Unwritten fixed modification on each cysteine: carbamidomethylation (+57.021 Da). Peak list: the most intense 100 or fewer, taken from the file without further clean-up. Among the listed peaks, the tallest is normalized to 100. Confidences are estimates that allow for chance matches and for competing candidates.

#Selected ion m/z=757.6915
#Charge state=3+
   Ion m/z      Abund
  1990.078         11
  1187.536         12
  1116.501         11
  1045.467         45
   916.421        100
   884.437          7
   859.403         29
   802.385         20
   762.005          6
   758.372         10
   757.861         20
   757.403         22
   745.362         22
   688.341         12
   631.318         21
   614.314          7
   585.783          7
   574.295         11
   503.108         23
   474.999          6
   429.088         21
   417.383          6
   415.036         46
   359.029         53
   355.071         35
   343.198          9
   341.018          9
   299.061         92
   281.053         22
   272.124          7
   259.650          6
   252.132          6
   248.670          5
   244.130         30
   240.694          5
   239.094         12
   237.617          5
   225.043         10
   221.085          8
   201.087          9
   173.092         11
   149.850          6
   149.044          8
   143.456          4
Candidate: TAAVAEAAAGAAEAAEGGGGGGGGEVGR
Est. probability: 99%
Formula: C90H147N31O38
Bonds covered: 15 of 27
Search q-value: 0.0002
Protein match: Uncharacterized protein LOC113503803 (LOC113503803, A0A7E5WLZ4)
Protein positions: 12-39
Species: Trichoplusia ni
Measured neutral mass: 2270.053 Da
Interpreted peaks:
173.092 → b2
201.087 → internal AE
244.130 → b3
272.124 → internal AEA
343.198 → b4
574.295 → y6
614.314 → b7
631.318 → y7
688.341 → y8
745.362 → y9
802.385 → y10
859.403 → y11
884.437 → b11
916.421 → y12
1045.467 → y13
1116.501 → y14
1187.536 → y15

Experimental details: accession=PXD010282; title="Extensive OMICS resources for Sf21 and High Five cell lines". The study covers Spodoptera frugiperda and Trichoplusia ni. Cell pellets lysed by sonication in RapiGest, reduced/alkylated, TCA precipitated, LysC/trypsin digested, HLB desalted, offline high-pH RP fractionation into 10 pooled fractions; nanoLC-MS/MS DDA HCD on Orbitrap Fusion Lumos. Conditions of this sample: strain: High Five; material: cells; extract: tryptic peptides, high pH reversed-phase prefractionated; method: MaxQuant Andromeda peak list, HCD FTMS. The protease used was trypsin. Peaks come from MaxQuant's processed lists, in which most multiply charged fragments are given as 1+.